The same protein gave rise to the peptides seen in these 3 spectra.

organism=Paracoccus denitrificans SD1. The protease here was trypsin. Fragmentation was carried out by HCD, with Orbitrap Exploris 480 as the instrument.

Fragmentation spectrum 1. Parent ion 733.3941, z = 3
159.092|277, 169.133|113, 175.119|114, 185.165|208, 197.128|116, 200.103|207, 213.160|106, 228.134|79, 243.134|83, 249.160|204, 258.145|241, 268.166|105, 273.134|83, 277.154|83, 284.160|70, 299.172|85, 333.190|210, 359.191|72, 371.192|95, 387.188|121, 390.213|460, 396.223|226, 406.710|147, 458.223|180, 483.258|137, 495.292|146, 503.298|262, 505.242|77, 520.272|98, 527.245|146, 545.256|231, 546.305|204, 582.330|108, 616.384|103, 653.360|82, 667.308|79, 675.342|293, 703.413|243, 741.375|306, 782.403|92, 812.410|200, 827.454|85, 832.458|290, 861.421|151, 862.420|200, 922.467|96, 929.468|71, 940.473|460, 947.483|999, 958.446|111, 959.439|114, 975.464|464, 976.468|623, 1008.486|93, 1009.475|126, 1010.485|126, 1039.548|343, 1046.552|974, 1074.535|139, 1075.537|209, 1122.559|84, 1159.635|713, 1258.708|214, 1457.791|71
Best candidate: SGLEASPVAQVLVDESLLGWK (confidence 99%)
Peak assignments:
- y8, 947.483
- y9, 1046.552
- y10, 1159.635
- y3, 390.213
- b10, 940.473
- b11, 1039.548
- b8, 741.375
- y7, 832.458
- W immonium, 159.092
- y4, 503.298
- y6, 703.413
- b3, 258.145
- b6, 545.256
- internal-PVAQ, 396.223
- y11, 1258.708
- y2, 333.190
- internal-VL-CO, 185.165
- internal-AQ, 200.103
- b9, 812.410
- b5, 458.223
- b6-H2O, 527.245
- internal-PVAQV, 495.292
- b4, 387.188
- internal-PV, 197.128
- internal-PV-CO, 169.133
- internal-VL, 213.160
- internal-PVA, 268.166
- y5, 616.384
- b10-H2O, 922.467
- internal-GLEA, 371.192
- internal-VAQ, 299.172
- y15++, 827.454
- internal-LE, 243.134
- internal-QV, 228.134
- a4, 359.191
- y8-H2O, 929.468
- y13, 1457.791
- internal-SPV, 284.160
Another precursor seems to contribute: YLENFLNNLVNWENVASR (3+), giving y1 175.119, b2 277.154, b5 667.308, y6 675.342, y7 861.421, y8 975.464, y9 1074.535

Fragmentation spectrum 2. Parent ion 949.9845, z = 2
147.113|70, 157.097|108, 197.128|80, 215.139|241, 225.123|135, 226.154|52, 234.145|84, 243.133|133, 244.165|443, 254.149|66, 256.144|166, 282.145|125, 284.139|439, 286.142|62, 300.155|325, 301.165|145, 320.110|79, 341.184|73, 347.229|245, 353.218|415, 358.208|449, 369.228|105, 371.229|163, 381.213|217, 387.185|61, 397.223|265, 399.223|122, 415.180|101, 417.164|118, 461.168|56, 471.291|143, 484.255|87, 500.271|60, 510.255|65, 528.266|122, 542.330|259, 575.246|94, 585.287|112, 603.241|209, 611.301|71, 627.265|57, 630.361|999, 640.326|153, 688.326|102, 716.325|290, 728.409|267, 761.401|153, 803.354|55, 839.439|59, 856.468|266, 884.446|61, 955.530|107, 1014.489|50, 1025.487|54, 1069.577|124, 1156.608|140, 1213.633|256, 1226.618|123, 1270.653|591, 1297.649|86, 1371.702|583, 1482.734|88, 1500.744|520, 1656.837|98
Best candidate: EIGVETGGSNVQWAINPK (confidence 99%)
Peak assignments:
- y12, 1270.653
- y13, 1371.702
- y14, 1500.744
- y3, 358.208
- y2, 244.165
- b3, 300.155
- y6, 728.409
- y7, 856.468
- y5, 542.330
- y11, 1213.633
- a2, 215.139
- b4-H2O, 381.213
- a4, 371.229
- y4, 471.291
- y10, 1156.608
- b2-H2O, 225.123
- b2, 243.133
- b3-H2O, 282.145
- y9, 1069.577
- b5, 528.266
- b4, 399.223
- internal-GV, 157.097
- y8, 955.530
- y16, 1656.837
- y14-H2O, 1482.734
- y3-NH3, 341.184
- b6-H2O, 611.301
- y1, 147.113
- b5-H2O, 510.255
- internal-GVE, 286.142
- internal-GVET, 387.185
- a5, 500.271
- y7-NH3, 839.439
- b11-H2O, 1025.487
- y2-H2O, 226.154

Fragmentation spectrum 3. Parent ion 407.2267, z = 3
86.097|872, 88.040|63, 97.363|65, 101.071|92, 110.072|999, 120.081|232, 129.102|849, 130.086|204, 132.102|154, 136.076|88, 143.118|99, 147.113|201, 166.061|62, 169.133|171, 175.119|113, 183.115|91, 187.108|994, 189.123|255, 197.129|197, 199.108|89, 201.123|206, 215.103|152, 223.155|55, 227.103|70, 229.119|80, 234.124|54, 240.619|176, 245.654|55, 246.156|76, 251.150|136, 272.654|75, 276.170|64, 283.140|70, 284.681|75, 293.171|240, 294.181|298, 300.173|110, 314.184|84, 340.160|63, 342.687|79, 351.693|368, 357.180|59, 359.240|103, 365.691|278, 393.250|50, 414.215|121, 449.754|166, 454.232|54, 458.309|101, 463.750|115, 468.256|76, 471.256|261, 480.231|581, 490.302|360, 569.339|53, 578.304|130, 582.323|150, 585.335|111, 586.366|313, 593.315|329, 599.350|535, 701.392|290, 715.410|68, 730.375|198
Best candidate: RAHDLHPVFK (confidence 99%)
Peak assignments:
- H immonium, 110.072
- L/I immonium, 86.097
- y1-H2O, 129.102
- b4, 480.231
- y4, 490.302
- b5, 593.315
- y2, 294.181
- b6++, 365.691
- F immonium, 120.081
- internal-DL-CO, 201.123
- y1-NH3, 130.086
- y1, 147.113
- b6, 730.375
- y3++, 197.129
- b4++, 240.619
- internal-LH, 251.150
- b7++, 414.215
- b8++, 463.750
- y5++, 314.184
- internal-DL, 229.119
- y2-H2O, 276.170
- D immonium, 88.040
- b6-NH3++, 357.180
- y4++, 245.654
- internal-LH-CO, 223.155
- y3, 393.250

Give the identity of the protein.
Carbamoyl phosphate synthase large chain (carB, A1B380).

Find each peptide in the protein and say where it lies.
SGLEASPVAQVLVDESLLGWK (207-227), EIGVETGGSNVQWAINPK (287-304), RAHDLHPVFK (528-537).

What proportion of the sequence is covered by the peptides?
They cover 49 of 1110 residues (4%).